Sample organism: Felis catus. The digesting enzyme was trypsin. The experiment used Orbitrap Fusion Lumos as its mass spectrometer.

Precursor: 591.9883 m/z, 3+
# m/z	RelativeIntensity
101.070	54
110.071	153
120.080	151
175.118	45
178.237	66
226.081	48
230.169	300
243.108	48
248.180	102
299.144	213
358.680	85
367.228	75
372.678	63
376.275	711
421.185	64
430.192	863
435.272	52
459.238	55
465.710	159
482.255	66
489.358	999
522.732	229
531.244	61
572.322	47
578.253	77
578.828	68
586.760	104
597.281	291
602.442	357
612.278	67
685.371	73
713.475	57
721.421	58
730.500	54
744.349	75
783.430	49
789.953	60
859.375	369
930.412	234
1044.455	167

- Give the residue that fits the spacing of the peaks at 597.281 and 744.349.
  Taking the difference yields 147.068, in agreement with phenylalanine (F), residue mass 147.068.

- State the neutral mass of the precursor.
  1772.943 Da, which is the difference m/z − 1.00728 multiplied by 3.

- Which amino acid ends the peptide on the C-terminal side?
  Lysine, K.

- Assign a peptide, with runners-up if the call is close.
  [TMT6plex]-HDDFDANQLLK[TMT6plex] (secure, 99%)

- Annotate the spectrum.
  489.358 → y2
430.192 → b5^2
376.275 → y1
859.375 → b5
602.442 → y3
230.169 → cleaved tag
597.281 → b3
930.412 → b6
522.732 → b7^2
299.144 → b3^2
1044.455 → b7
465.710 → b6^2
110.071 → imm(H)
120.080 → imm(F)
586.760 → b8^2
578.253 → b8-17^2
367.228 → b1
744.349 → b4
482.255 → b2
421.185 → b5-18^2
372.678 → b4^2
713.475 → y4-17
101.070 → imm(Q)
730.500 → y4
243.108 → int(NQ)

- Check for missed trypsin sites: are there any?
  None were missed.

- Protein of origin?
  PID domain-containing protein (DAB2, A0ABI8A4X8), residues 699 to 709.